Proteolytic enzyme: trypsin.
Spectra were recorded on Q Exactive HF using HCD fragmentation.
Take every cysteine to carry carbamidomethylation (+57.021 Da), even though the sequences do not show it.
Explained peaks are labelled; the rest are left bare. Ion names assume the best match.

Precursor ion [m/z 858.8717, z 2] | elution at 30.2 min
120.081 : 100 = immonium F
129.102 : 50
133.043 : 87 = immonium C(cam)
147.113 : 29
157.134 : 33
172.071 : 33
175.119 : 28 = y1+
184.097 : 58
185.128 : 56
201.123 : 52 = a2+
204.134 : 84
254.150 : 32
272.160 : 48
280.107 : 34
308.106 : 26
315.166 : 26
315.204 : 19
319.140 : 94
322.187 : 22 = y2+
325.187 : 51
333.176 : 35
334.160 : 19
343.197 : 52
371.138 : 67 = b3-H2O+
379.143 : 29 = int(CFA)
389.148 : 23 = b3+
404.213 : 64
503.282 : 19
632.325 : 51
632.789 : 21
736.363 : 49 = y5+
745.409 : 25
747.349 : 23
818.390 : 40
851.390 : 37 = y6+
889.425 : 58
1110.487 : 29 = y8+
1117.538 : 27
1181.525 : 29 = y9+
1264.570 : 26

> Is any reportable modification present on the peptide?
Yes, this peptide has succinylation on K10.

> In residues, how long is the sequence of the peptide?
The peptide has 13 residues.

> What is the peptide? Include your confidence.
EVCFACVDGK[+100.0160]EFR
Chance of being right: 0.99
Also possible: none

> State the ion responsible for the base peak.
m/z 120.081, ion immonium F, the immonium ion of phenylalanine.

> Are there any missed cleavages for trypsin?
No.